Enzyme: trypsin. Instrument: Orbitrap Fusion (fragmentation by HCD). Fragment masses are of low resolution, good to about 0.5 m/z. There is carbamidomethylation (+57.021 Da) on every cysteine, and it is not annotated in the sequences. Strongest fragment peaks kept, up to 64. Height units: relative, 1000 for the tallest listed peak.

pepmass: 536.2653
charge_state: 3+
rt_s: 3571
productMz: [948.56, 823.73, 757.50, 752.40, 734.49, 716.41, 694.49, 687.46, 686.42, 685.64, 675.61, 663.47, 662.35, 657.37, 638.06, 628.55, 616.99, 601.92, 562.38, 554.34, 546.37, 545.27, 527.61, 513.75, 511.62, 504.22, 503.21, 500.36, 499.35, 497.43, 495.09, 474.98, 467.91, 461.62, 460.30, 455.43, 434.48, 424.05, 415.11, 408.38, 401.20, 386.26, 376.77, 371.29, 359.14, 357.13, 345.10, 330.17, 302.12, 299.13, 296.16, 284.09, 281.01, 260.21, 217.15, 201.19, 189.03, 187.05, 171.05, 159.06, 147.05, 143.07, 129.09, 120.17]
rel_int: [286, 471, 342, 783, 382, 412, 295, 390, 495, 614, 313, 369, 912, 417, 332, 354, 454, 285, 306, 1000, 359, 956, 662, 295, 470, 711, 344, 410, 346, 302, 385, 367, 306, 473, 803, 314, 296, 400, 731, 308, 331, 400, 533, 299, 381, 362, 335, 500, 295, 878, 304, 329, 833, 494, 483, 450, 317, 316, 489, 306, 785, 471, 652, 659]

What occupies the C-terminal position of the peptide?
K, that is, lysine.

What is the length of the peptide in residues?
The peptide is 15 residues long.

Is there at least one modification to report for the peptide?
No modification to report.

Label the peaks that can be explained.
147.05 y1, 554.34 y4, 752.40 y6, 217.15 b2, 330.17 b3, 401.20 b4, 500.36 b5, 371.29 b8^2+, 527.61 b11^2+, 129.09 y1-H2O, 189.03 a2, 302.12 a3, 120.17 Imm-F

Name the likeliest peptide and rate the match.
SELAVPGSNPTFMEK (very high)